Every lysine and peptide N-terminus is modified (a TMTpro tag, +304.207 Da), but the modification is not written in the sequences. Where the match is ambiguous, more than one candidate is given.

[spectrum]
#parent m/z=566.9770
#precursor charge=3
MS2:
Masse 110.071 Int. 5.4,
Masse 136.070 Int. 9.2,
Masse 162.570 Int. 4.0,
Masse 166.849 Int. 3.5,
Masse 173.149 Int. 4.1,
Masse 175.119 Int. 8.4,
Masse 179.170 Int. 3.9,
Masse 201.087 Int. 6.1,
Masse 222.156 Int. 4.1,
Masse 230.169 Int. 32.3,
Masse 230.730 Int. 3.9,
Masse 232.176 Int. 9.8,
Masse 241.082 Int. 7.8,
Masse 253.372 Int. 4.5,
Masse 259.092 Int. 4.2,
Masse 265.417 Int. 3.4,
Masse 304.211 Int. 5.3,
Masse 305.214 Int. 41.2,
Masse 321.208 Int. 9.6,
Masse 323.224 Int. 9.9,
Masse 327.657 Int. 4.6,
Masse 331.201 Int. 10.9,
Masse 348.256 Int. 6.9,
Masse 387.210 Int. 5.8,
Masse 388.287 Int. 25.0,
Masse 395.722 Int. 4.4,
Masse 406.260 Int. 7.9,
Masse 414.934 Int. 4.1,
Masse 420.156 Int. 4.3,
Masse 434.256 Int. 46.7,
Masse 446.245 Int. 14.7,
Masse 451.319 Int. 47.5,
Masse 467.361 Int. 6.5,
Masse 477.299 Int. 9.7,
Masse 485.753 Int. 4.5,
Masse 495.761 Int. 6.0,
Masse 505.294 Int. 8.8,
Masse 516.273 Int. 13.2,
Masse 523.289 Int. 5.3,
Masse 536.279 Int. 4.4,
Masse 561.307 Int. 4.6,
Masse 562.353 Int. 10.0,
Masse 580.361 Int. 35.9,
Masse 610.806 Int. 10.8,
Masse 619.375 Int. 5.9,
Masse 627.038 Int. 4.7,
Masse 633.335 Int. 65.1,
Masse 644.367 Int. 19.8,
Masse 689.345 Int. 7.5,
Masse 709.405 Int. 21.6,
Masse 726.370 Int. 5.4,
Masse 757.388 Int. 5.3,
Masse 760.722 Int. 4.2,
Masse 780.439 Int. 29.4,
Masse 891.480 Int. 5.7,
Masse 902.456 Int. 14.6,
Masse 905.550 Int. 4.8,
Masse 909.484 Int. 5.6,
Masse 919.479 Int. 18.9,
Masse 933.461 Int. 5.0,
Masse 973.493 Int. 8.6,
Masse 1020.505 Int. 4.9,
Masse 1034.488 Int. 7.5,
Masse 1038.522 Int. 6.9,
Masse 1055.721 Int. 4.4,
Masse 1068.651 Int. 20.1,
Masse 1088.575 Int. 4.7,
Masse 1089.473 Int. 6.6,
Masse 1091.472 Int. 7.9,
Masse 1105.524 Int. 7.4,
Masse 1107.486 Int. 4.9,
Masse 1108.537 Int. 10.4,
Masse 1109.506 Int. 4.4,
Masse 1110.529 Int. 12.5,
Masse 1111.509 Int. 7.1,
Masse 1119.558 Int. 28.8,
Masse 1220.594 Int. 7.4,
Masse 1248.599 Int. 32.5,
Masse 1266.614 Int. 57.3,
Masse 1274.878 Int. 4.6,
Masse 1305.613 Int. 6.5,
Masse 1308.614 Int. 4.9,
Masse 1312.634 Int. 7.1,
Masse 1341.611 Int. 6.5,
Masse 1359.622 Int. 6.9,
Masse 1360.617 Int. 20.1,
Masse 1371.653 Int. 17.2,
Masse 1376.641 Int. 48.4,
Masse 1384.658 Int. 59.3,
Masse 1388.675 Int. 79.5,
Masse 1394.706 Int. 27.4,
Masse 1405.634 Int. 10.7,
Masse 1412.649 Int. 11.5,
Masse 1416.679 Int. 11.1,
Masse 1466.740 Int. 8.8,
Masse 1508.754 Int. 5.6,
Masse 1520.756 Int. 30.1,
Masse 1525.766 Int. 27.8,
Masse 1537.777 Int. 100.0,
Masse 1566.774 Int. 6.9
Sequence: EAREEAEEK
How sure: 99%
Alternative assignments: none found
PTMs: only the fixed ones | Chemical formula: C59[13C]14H121N15[15N]4O26 | Theoretical neutral mass: 1697.9081 Da | Precursor error: +0.6 ppm | Intensity explained: 35% | Cleavages seen: 8 of 8 | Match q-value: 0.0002 | Taxon: Mus musculus | Stretches of unproven order: none
Fragment ions:
m/z 305.21: cleaved tag
m/z 331.20: b3^2
m/z 387.21: b4-NH3^2
m/z 395.72: b4^2
m/z 406.26: a1
m/z 434.26: b1
m/z 446.25: y5-H2O^2
m/z 451.32: y1
m/z 477.30: a2
m/z 495.76: b6^2
m/z 505.29: b2
m/z 562.35: y2-H2O
m/z 580.36: y2
m/z 633.34: y8^2
m/z 644.37: b3-NH3
m/z 709.41: y3
m/z 780.44: y4
m/z 891.48: y5-H2O
m/z 902.46: b5-NH3
m/z 909.48: y5
m/z 919.48: b5
m/z 973.49: b6-NH3
m/z 1038.52: y6
m/z 1119.56: b7
m/z 1248.60: b8

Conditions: The sample originates from Mus musculus. Recorded for this sample: strain: C57BL/6J; genotype: wild type; mixed in run: ages 6, 15, 24 and 30 months. Digestion enzyme: trypsin. Instrument: Orbitrap Fusion Lumos.